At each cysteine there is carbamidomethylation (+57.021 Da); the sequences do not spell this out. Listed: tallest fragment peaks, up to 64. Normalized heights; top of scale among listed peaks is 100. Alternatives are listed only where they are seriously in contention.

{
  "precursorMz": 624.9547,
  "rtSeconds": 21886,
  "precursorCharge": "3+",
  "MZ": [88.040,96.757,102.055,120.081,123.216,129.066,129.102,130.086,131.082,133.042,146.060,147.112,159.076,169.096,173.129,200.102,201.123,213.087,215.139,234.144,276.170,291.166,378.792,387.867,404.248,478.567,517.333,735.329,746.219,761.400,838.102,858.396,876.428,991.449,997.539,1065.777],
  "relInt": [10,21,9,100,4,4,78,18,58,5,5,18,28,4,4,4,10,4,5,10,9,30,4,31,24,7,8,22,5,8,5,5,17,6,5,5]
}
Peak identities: 88.040 [immonium D]; 102.055 [immonium E]; 120.081 [immonium F]; 129.102 [y1-H2O]; 130.086 [y1-NH3]; 131.082 [a2]; 147.112 [y1]; 159.076 [b2]; 234.144 [y2]; 276.170 [internal-FK]; 291.166 [y3]; 404.248 [y4]; 517.333 [y5]; 735.329 [b7]; 761.400 [y7]; 876.428 [y8]; 991.449 [y9]
Best candidate: SAFKADDFDDDELLGSK (confidence 0.99)
Modifications: none
Chemical formula: C81H121N19O32
Theoretical neutral mass: 1871.8425 Da
Intensity explained: 77%
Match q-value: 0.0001
Measured neutral mass: 1871.842 Da

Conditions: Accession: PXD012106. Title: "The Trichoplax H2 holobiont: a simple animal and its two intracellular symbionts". Sampled organism(s): Trichoplax sp. H2. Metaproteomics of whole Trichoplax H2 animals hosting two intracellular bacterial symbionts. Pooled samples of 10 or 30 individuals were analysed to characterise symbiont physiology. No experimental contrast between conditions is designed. The protein sample was treated with trypsin for digestion. Peptides were fragmented with HCD and the spectra were recorded on Q Exactive.